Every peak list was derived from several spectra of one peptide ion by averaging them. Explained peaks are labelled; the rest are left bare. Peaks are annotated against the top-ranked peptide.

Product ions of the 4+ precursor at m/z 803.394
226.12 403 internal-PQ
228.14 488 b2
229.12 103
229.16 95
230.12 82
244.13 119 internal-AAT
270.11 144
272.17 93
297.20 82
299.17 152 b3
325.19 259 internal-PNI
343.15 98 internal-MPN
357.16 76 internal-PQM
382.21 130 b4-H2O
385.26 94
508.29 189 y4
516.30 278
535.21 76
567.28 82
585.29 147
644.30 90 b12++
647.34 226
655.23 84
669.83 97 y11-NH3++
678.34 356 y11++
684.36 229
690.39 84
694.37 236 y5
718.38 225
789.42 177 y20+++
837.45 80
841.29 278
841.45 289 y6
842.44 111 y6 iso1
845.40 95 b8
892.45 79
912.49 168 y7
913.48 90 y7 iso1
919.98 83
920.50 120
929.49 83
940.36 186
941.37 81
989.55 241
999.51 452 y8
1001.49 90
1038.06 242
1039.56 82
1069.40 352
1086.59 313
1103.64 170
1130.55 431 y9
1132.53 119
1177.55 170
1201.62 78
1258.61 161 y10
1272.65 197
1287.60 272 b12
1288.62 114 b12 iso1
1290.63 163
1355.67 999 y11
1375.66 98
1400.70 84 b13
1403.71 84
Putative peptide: (+43.01)-IAATMENAQKGEIMPNIPQMSAFWYAVR (strong)
Modified residues: carbamylation on the N-terminus | Elemental formula: C142H220N38O41S3 | Calculated monoisotopic mass: 3209.5460 Da | Bond coverage: 13 of 27 | Protein match: Maltose/maltodextrin-binding periplasmic protein (malE, P0AEX9) | Protein positions: 343-370 | Stretches of unproven order: I1-A2, T4-A8, Q9-E12, M14-I17, Y25-R28

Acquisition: The sample comes from Escherichia coli. The data were collected using HCD fragmentation.